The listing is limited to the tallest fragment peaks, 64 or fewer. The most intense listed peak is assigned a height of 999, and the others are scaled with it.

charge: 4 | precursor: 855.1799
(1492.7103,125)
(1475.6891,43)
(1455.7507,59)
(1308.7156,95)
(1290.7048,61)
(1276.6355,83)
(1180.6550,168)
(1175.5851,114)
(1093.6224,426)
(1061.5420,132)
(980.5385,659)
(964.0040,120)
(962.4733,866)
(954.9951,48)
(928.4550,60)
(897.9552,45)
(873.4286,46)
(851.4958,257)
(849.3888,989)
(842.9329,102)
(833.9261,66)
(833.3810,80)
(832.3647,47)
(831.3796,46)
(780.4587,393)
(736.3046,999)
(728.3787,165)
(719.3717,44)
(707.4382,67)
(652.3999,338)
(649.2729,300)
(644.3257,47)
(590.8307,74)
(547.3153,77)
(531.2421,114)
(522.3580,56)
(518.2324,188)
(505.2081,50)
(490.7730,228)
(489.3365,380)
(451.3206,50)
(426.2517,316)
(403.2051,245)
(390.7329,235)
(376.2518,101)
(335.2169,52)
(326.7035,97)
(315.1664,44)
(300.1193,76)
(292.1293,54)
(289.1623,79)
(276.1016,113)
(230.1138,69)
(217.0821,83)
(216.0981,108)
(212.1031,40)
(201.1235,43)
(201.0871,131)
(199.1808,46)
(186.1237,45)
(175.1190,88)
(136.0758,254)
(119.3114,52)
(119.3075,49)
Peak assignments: {"y1 +R": 175.12, "y2 +N": 289.16, "y3 +N": 403.21, "y4 +D": 518.23, "y5 +M": 649.27, "y6 +S": 736.30, "y7 +L": 849.39, "y8 +I": 962.47, "y9 +V": 1061.54, "y10 +N": 1175.59, "y11 +T": 1276.64, "y13 +SE": 1492.71, "b1 +(tmtpro)-A": 376.25, "b2 +L": 489.34, "b3 +Y": 652.40, "b4 +Q": 780.46, "b5 +A": 851.50, "b6 +E": 980.54, "b7 +L": 1093.62, "b8 +S": 1180.66, "b9 +Q": 1308.72, "b10 +M(ox)": 1455.75, "y7-H2O": 831.38, "y7-NH3": 832.36, "y13-NH3": 1475.69, "b9-H2O": 1290.70, "internal AE": 201.09, "internal LS": 201.12, "internal QT-H2O": 212.10, "internal SQ": 216.10, "internal SE": 217.08, "internal QT": 230.11, "internal QM(ox)": 276.10, "internal YQ": 292.13, "internal TNV": 315.17, "internal QM(ox)QT": 505.21, "Imm-Y": 136.08}
Plausible peptides: {"(tmtpro)-ALYQAELSQM(ox)QTQISETNVILSMDNNR": "99%"}
PTMs: a TMTpro tag on the N-terminus and oxidation on M10 | Formula: C137[13C]7H238N38[15N]2O51S2 | Monoisotopic mass: 3416.6877 Da | Precursor mass error: +0.8 ppm | Matched intensity: 77% | Bonds covered: 22 of 26 | Taxon: Homo sapiens | Neutral mass: 3416.690 Da | Specificity: one end was not made by the enzyme

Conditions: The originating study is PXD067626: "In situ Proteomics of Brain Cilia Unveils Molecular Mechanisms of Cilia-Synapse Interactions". Organism: Mus musculus. Sample details: extract: streptavidin-enriched biotinylated proteins. Digestion of the proteins employed trypsin. These are HCD spectra.